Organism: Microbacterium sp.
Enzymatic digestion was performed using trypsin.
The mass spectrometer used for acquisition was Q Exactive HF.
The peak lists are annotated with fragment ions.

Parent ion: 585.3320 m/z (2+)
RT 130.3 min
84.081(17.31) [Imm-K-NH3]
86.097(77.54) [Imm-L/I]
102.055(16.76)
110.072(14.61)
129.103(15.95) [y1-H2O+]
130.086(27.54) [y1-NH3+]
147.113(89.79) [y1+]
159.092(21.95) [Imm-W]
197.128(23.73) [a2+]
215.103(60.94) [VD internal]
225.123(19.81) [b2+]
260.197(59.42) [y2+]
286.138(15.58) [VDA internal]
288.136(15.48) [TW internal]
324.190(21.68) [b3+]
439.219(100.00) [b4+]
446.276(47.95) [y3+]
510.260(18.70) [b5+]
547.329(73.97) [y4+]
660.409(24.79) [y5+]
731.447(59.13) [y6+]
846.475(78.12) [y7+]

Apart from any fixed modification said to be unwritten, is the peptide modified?
Yes, list cyclisation to pyroglutamate on the N-terminus.

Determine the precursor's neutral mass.
Using (m/z − 1.00728) × 2, the mass is 1168.649 Da.

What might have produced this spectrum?
(-17.03)-QLVDALTWLK
ID confidence: 99%
Not ruled out: nothing close

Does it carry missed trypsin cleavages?
Count: 0.